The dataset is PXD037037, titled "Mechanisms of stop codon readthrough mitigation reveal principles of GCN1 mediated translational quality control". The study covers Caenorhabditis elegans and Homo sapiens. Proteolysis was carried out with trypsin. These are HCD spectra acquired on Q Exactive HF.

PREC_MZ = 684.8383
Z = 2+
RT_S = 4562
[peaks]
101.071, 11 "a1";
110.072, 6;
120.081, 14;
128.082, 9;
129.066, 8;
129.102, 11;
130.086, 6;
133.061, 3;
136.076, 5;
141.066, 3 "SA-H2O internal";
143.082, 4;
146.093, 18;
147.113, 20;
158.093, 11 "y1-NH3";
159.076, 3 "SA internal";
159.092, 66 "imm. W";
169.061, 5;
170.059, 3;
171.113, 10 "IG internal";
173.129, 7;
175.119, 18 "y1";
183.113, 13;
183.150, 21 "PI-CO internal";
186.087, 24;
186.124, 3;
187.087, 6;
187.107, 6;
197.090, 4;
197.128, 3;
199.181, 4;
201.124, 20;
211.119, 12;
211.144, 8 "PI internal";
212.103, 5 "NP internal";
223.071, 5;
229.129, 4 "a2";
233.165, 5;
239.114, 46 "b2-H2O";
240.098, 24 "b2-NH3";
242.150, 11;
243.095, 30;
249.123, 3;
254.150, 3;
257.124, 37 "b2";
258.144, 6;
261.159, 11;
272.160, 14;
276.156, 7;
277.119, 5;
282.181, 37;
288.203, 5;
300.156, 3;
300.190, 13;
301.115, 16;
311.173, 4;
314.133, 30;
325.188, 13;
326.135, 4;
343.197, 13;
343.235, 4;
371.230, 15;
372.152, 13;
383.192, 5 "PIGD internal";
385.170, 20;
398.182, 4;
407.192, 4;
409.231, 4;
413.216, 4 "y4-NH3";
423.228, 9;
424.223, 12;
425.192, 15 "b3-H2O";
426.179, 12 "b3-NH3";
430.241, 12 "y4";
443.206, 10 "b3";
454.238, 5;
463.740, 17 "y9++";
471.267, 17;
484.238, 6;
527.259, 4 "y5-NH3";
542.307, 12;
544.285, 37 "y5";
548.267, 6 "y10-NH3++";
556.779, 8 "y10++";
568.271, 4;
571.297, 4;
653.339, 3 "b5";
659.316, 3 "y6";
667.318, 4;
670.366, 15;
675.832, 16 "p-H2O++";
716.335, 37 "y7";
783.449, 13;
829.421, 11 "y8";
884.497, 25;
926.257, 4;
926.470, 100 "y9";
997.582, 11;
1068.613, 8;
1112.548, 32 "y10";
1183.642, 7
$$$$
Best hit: QQWPIGDNPSAR, 0.99
Modified residues: none
Chemical formula: C59H89N19O19
Intensity explained: 47%
Bond coverage: 8 of 11
Taxon: Caenorhabditis elegans
Neutral mass: 1367.662 Da
Residues the ladder does not order: P9-A11